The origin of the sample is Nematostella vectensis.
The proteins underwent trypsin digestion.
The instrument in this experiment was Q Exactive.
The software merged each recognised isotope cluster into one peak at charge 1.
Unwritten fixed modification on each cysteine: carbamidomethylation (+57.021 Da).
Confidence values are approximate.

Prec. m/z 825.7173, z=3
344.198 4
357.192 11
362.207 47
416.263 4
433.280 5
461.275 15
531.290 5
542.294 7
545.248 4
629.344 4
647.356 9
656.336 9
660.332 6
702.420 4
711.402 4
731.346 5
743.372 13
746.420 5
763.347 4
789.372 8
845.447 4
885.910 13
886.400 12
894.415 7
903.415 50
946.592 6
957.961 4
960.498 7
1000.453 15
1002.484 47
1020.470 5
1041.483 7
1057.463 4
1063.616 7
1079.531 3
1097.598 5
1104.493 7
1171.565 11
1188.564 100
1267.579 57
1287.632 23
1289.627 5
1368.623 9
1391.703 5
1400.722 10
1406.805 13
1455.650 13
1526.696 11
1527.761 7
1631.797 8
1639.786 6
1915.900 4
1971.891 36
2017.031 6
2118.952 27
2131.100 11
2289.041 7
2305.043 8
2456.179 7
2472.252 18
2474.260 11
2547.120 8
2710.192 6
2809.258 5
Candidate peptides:
- AVWFGGSMLASTPEFYSVCHTK (99%)
Modified residues: only the fixed ones
Calculated mass: 2474.1399 Da
Explained intensity: 35%
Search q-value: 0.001
From protein: Actin-related protein 3 (NEMVEDRAFT_v1g165941, A7S3B3)
Species: Nematostella vectensis
Precursor neutral mass: 2474.130 Da
Termini: one end was not made by the enzyme
Residues whose order the peaks leave open: A1-V2, G5-S7, P13-E14, S17-V18, C19-K22
Ions assigned:
357.192,b3
545.248,y4
731.346,y6
885.910,y15++
894.415,y7
1002.484,b10-H2O
1041.483,y8
1267.579,y10
1287.632,b13-H2O
1368.623,y11
1455.650,y12
1526.696,y13
1639.786,y14
1971.891,y18
2118.952,y19
2305.043,y20